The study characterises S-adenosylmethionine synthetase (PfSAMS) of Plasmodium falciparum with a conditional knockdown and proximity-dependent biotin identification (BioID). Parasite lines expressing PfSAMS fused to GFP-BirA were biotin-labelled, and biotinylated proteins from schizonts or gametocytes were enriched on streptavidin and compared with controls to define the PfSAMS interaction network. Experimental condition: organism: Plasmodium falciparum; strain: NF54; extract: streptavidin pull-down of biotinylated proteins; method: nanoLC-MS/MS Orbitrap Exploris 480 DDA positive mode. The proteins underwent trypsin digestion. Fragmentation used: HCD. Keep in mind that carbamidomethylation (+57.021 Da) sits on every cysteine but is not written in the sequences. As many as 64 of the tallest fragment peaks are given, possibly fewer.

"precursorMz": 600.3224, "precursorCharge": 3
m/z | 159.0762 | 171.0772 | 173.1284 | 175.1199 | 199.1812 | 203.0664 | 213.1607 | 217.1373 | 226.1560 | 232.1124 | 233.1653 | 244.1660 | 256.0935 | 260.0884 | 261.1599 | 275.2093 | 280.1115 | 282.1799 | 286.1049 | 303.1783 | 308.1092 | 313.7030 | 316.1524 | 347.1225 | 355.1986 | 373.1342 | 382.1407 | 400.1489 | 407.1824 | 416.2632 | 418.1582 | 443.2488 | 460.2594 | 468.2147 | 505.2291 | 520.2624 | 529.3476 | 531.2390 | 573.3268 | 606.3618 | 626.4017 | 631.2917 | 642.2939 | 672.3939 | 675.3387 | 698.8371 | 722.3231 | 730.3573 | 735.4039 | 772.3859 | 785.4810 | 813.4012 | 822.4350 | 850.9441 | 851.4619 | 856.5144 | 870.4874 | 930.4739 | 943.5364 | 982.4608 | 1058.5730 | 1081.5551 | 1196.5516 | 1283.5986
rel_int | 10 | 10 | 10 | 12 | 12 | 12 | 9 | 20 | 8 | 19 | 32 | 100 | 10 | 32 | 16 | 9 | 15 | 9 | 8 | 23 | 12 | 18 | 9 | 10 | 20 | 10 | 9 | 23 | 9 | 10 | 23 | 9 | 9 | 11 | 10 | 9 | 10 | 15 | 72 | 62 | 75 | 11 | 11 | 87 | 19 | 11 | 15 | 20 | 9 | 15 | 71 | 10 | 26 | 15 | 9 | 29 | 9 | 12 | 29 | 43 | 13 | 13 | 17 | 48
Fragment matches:
y1+	175.1199
y2+	303.1783
y5++	313.7030
y3+	416.2632
y4+	529.3476
y5+	626.4017
b6+	730.3573
b8+	930.4739
Match: VPFRDDVTNEPLIQR (90%)
Modifications: none
Molecular formula: C79H127N23O25
Theoretical neutral mass: 1797.9373 Da
Intensity explained: 13%
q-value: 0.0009